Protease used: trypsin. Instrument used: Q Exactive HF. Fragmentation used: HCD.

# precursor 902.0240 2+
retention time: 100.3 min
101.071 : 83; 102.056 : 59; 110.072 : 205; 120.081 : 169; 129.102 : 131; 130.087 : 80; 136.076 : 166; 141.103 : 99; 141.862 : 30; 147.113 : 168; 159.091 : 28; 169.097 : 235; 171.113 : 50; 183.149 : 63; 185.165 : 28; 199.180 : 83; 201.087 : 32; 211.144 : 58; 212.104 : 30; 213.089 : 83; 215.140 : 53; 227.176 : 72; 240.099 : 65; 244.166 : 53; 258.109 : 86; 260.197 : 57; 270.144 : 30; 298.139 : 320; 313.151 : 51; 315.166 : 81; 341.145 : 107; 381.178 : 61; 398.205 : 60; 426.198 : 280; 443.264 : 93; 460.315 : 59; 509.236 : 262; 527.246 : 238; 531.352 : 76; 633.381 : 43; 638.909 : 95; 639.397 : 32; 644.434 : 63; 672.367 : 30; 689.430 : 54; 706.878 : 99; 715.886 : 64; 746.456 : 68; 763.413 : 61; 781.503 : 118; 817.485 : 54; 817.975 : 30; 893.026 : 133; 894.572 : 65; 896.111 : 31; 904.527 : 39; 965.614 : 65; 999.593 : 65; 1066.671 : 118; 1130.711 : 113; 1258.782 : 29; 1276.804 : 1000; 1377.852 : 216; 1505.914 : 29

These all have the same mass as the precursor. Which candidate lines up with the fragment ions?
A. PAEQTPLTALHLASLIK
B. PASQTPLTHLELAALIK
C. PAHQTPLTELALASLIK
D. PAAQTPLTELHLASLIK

Option A, PAEQTPLTALHLASLIK. Per candidate, the matched b and y ions number 21 for A, 5 for B, 9 for C and 11 for D.

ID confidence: 0.99
Fragment matches:
ion	m/z
imm. Q	101.071
imm. E	102.056
imm. H	110.072
y1-H2O	129.102
y1-NH3	130.087
a2	141.103
y1	147.113
b2	169.097
int. PL-CO	183.149
int. LI-CO	199.180
int. AE	201.087
int. PL	211.144
int. LT	215.140
int. LI	227.176
int. EQ-H2O	240.099
int. EQ	258.109
y2	260.197
a3	270.144
b3	298.139
a4	398.205
b4	426.198
y4	460.315
b5-H2O	509.236
b5	527.246
y5	531.352
y12^2	638.909
y6	644.434
b13^2	672.367
y13^2	689.430
b14-H2O^2	706.878
b14^2	715.886
b15-H2O^2	763.413
y7	781.503
y15^2	817.975
parent-H2O^2	893.026
y8	894.572
y9	965.614
y10	1066.671
y12-H2O	1258.782
y12	1276.804
y13	1377.852
y14	1505.914